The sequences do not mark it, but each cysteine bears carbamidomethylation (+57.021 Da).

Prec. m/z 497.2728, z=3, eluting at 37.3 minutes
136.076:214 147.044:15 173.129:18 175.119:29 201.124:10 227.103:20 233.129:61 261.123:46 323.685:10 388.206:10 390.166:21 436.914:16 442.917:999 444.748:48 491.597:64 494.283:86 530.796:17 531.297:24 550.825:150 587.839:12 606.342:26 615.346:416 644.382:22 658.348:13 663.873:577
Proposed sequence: YPELVLERSLDR
Confidence: firm
Modified residues: none
Formula: C66H108N18O21
Mass error: +2.0 ppm
Fragment matches:
- Y immonium, 136.076
- int(SL-CO), 173.129
- y1, 175.119
- int(SL), 201.124
- int(PE), 227.103
- a2, 233.129
- b2, 261.123
- y5++, 323.685
- y6++, 388.206
- b3, 390.166
- y11+++, 442.917
- y7++, 444.748
- precursor-NH3+++, 491.597
- y8++, 494.283
- y9++, 550.825
- y10-H2O++, 606.342
- y10++, 615.346
- b11++, 658.348
- y11++, 663.873

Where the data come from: Sample conditions: run type: standard. Note that fragmentation was by HCD. Origin: chemical peptide synthesis.